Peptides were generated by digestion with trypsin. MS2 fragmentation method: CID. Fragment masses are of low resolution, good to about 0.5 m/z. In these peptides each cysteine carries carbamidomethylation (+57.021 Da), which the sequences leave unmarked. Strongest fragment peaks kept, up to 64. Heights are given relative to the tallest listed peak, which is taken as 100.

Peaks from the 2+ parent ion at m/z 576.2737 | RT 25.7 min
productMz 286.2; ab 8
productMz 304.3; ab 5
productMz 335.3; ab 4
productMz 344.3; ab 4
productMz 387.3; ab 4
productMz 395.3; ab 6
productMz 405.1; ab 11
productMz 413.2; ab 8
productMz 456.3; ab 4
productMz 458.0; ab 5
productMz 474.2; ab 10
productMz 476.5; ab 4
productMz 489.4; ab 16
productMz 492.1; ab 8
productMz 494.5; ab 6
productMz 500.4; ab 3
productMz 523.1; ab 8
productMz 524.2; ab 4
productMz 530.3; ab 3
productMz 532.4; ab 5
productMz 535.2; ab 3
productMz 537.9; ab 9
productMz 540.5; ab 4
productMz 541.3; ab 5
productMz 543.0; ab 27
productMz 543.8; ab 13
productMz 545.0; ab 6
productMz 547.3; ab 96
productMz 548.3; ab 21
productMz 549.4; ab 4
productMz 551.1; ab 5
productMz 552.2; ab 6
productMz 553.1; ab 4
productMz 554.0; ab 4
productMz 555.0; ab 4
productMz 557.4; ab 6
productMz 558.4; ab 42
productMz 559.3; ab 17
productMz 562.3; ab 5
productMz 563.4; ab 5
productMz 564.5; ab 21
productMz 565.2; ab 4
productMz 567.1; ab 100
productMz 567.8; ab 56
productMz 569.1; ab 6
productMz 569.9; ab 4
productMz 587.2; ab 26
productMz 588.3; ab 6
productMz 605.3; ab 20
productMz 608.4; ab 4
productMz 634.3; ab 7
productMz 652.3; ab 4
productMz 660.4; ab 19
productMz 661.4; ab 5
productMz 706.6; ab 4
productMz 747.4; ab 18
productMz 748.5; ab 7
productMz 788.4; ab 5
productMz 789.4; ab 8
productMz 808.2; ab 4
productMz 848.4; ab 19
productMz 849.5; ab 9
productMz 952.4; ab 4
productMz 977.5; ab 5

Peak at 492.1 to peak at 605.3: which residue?
The interval measures 113.2 and matches leucine or isoleucine (L/I), residue mass 113.1.

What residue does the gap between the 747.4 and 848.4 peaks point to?
The residue matching the gap of 101.0 is threonine (T), residue mass 101.0.

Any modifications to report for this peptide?
No.

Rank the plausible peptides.
* SSETSLPDSTK (confidence 0.99)

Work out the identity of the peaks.
| m/z | ion |
|---|---|
| 286.2 | b3-H2O+ |
| 405.1 | b4+ |
| 474.2 | b5-H2O+ |
| 489.4 | y9++ |
| 492.1 | b5+ |
| 530.3 | y5-NH3+ |
| 547.3 | y5+ |
| 548.3 | y5+ 13C |
| 567.1 | precursor-H2O++ |
| 587.2 | b6-H2O+ |
| 588.3 | b6-H2O+ 13C |
| 605.3 | b6+ |
| 660.4 | y6+ |
| 661.4 | y6+ 13C |
| 747.4 | y7+ |
| 748.5 | y7+ 13C |
| 848.4 | y8+ |
| 849.5 | y8+ 13C |

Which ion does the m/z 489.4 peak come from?
Assignment for m/z 489.4: y9++, i.e. the last 9 residues (ETSLPDSTK), charge 2+.